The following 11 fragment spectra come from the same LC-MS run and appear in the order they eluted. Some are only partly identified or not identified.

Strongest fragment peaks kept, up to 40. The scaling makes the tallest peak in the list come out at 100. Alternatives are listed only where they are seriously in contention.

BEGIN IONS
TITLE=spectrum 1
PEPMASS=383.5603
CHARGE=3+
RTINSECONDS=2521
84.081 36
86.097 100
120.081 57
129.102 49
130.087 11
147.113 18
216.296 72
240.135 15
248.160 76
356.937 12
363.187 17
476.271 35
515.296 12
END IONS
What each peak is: [(147.113, "y1 +K"), (248.160, "y2 +T"), (363.187, "y3 +D"), (476.271, "y4 +L"), (129.102, "y1-H2O"), (130.087, "y1-NH3"), (240.135, "b2-NH3"), (120.081, "b2-H2O++"), (84.081, "imm K-NH3"), (86.097, "imm L/I")]
Proposed peptide: QKVGFLLDTK, very likely
Calculated monoisotopic mass: 1147.6601 Da | Matched intensity: 81% | Bond coverage: 4 of 9

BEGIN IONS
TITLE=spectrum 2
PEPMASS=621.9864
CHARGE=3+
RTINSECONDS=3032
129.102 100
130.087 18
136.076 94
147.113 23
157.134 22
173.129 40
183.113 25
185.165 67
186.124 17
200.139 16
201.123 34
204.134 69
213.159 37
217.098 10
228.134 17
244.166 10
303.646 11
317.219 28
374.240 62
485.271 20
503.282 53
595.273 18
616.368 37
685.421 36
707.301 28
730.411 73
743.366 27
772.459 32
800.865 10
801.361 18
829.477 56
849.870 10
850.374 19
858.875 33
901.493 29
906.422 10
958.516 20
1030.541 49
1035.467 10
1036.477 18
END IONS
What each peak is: [(147.113, "y1 +K"), (204.134, "y2 +G"), (317.219, "y3 +L"), (374.240, "y4 +G"), (503.282, "y5 +E"), (616.368, "y6 +I"), (730.411, "y7 +N"), (829.477, "y8 +V"), (958.516, "y9 +E"), (201.123, "b2 +VT"), (743.366, "b7"), (906.422, "b8 +Y"), (1035.467, "b9 +E"), (129.102, "y1-H2O"), (130.087, "y1-NH3"), (186.124, "y2-H2O"), (485.271, "y5-H2O"), (183.113, "b2-H2O"), (173.129, "a2"), (200.139, "internal NI-CO"), (228.134, "internal NI"), (136.076, "imm Y")]
Proposed peptide: VTQKN[+0.9840]GNYEVNIEGLGK, likely; alternatively VTQKNGN[+0.9840]YEVNIEGLGK, long shot; alternatively VTQ[+0.9840]KNGNYEVNIEGLGK, long shot

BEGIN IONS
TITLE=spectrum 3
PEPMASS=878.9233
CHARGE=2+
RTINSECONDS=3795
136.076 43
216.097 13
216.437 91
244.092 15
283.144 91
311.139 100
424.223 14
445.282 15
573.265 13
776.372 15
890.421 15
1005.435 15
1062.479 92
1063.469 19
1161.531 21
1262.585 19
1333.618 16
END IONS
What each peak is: [(445.282, "y4"), (776.372, "y7 +SED"), (890.421, "y8 +N"), (1005.435, "y9 +N[+0.9840]"), (1062.479, "y10 +G"), (1161.531, "y11 +V"), (1262.585, "y12 +T"), (1333.618, "y13 +A"), (311.139, "b2 +FY"), (424.223, "b3 +I"), (283.144, "a2"), (136.076, "imm Y")]
Proposed peptide: FYIATVGN[+0.9840]NSEDAQVK, very likely; alternatively FYIATVGNN[+0.9840]SEDAQVK, long shot
Calculated monoisotopic mass: 1755.8315 Da | Matched intensity: 75% | Bond coverage: 9 of 15 | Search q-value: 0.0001

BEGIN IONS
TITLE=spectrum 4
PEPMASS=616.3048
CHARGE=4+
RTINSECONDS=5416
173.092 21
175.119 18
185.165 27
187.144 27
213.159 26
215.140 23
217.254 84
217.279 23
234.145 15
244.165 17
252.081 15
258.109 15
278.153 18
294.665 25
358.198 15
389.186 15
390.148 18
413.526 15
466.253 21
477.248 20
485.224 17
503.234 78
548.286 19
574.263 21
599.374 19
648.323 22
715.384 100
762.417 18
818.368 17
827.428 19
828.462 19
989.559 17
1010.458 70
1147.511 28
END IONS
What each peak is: [(278.153, "y2 +MK"), (477.248, "y4 +AQ"), (548.286, "y5 +A"), (1010.458, "y9"), (1147.511, "y10 +H"), (574.263, "y10++"), (390.148, "b3 +N[+0.9840]HH"), (503.234, "b4 +L"), (715.384, "b6 +IV"), (358.198, "b6++"), (828.462, "b7 +L"), (389.186, "y3-NH3"), (485.224, "b4-H2O"), (185.165, "internal IV-CO"), (213.159, "internal IV"), (258.109, "internal AEG")]
Proposed peptide: N[+0.9840]HHLIVLAEGVMHGEEFAAQMK, very likely
Calculated monoisotopic mass: 2461.1882 Da | Matched intensity: 55% | Bond coverage: 9 of 21 | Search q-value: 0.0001

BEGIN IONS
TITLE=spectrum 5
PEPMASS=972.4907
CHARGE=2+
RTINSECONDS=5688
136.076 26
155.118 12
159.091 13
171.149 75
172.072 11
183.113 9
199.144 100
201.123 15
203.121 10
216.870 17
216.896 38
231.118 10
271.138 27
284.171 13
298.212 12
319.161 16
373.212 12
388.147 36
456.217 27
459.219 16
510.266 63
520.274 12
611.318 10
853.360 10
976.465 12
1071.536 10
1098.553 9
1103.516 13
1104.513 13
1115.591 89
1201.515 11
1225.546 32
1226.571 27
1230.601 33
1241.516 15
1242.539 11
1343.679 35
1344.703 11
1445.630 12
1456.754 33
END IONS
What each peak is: [(284.171, "y2 +HK"), (510.266, "y4 +PE"), (611.318, "y5 +T"), (1115.591, "y9"), (1230.601, "y10 +D"), (1343.679, "y11 +I"), (1098.553, "y9-NH3")]
Proposed peptide: SEN[+0.9840]GVIIDPFFLTPEHK, toss-up; alternatively SENGVIIDPFFLTPEHK with an M+1 precursor, toss-up

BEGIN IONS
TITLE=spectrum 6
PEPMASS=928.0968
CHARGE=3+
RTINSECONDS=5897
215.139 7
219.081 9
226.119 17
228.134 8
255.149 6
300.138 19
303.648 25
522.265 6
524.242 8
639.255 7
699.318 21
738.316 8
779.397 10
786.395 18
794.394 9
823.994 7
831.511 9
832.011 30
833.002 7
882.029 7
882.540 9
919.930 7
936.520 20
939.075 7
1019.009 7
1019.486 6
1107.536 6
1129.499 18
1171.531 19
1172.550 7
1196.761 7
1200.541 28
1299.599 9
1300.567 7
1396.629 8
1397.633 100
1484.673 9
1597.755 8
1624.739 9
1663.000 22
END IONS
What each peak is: [(522.265, "y4"), (779.397, "y6 +KE"), (1171.531, "y9 +NYD"), (1300.567, "y10 +Q[+0.9840]"), (1397.633, "y11 +P"), (699.318, "y11++"), (1624.739, "y13 +NL"), (226.119, "internal PGA")]
Proposed peptide: GTGPGAEMTGWLNLPQ[+0.9840]NYDKEEFAR, toss-up; alternatively GTGPGAEMTGWLNLPQN[+0.9840]YDKEEFAR, long shot

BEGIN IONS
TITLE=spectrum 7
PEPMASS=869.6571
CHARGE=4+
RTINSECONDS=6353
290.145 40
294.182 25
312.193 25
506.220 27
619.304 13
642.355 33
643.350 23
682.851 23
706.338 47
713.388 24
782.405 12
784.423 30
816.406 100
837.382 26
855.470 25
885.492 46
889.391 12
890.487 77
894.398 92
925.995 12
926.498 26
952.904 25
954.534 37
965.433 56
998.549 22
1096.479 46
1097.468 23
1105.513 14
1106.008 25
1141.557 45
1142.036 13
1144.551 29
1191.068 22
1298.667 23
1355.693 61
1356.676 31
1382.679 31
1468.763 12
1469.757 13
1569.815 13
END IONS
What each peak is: [(290.145, "y2 +DR"), (506.220, "y4 +TD"), (619.304, "y5 +I"), (706.338, "y6 +S"), (837.382, "y7 +M"), (894.398, "y8 +G"), (965.433, "y9 +A"), (1096.479, "y10 +M"), (952.904, "y18++"), (1144.551, "b11"), (1105.513, "b21++"), (1106.008, "b21++ 13C")]
Proposed peptide: IKTENPGFDAALNTVQSSQADAVMAGMSITDDR, carrying a sodium ion in place of a proton (+21.982 Da) at an undetermined site, toss-up

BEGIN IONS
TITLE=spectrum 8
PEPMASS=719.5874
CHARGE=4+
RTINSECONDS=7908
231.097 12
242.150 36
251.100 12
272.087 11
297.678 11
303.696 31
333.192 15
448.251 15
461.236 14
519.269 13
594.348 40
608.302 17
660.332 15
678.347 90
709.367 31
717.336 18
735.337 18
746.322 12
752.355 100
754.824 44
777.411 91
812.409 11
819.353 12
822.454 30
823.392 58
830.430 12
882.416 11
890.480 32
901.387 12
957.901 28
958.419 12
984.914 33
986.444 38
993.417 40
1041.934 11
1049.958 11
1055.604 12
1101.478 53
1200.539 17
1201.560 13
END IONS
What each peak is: [(333.192, "y2 +WK"), (519.269, "y3 +W"), (735.337, "y5 +SE"), (882.416, "y6 +F"), (819.353, "y12++"), (957.901, "y14++ +NY"), (993.417, "y15++ +A"), (1049.958, "y16++ +L"), (448.251, "b4"), (678.347, "b6 +TE"), (777.411, "b7 +V"), (717.336, "y5-H2O"), (984.914, "y15-NH3++"), (660.332, "b6-H2O")]
Proposed peptide: KGYVTEVLANYEPSLQYFSEWWK with a calcium ion in place of two protons (+37.947 Da); the site is not settled, toss-up

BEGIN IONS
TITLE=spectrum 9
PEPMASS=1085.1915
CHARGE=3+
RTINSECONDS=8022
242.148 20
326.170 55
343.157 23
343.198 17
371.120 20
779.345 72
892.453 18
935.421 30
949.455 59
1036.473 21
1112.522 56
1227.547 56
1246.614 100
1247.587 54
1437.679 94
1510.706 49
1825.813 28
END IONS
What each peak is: [(779.345, "y6"), (949.455, "y8 +GL"), (1112.522, "y9 +Y"), (1227.547, "y10 +D"), (1437.679, "y12 +PI"), (1825.813, "y16"), (343.157, "b3 +IND"), (326.170, "internal PID")]
Proposed peptide: INDVDLSSINMIIN[+0.9840]GSEPIDYGLC[+57.0215]EELTK, likely; alternatively INDVDLSSINMIINGSEPIDYGLC[+57.0215]EELTK with an M+1 precursor, long shot

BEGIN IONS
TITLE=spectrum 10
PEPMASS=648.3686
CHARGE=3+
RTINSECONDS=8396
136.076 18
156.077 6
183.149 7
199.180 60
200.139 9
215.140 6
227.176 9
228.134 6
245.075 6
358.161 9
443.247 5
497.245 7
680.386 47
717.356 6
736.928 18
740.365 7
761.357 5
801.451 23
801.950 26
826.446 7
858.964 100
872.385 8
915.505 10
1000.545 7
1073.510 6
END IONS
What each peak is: -
Proposed peptide: unknown

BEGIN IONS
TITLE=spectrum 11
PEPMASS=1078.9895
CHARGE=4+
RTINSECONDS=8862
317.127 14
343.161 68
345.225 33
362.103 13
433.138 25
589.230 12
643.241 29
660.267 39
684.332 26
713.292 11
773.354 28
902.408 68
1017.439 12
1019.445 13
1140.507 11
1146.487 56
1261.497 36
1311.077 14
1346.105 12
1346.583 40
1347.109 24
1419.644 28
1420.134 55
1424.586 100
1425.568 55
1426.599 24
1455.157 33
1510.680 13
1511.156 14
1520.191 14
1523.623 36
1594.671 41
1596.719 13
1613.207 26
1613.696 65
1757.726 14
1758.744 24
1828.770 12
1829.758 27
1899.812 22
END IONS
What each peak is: [(345.225, "y3 +VAR"), (684.332, "y6 +SHD"), (902.408, "y8 +SM"), (1017.439, "y9 +D"), (1146.487, "y10 +E"), (1261.497, "y11 +D"), (1424.586, "y12 +Y"), (1523.623, "y13 +V"), (1594.671, "y14 +A"), (1757.726, "y15 +Y"), (1828.770, "y16 +A"), (1899.812, "y17 +A"), (1346.105, "y24++"), (1419.644, "y25++ +F"), (1455.157, "y26++ +A"), (1613.207, "y29++ +GMQ"), (343.161, "b3 +NLD"), (589.230, "b5 +MD"), (660.267, "b6 +A"), (773.354, "b7 +L"), (1510.680, "y27-NH3++"), (643.241, "b6-NH3"), (317.127, "internal GMQ"), (362.103, "internal DMD"), (433.138, "internal DMDA"), (1420.134, "y25++ 13C"), (1613.696, "y29++ 13C"), (1829.758, "y16 13C")]
Proposed peptide: NLDMDALGASVGMQAFANNIIEHAAYAVYDEDSMSHDVAR with an M+1 precursor, likely; alternatively NLDMDALGASVGMQAFAN[+0.9840]NIIEHAAYAVYDEDSMSHDVAR, long shot; alternatively NLDMDALGASVGMQAFANN[+0.9840]IIEHAAYAVYDEDSMSHDVAR, long shot

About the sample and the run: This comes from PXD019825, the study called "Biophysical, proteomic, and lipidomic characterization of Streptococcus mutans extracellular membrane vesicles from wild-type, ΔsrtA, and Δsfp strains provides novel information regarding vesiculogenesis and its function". The sample material stems from Streptococcus mutans serotype C. Sample details: material: cytoplasmic membrane; medium: Terleckyj defined medium; genotype: srtA deletion. Digestion enzyme: trypsin. Tandem mass spectra were obtained on Q Exactive HF.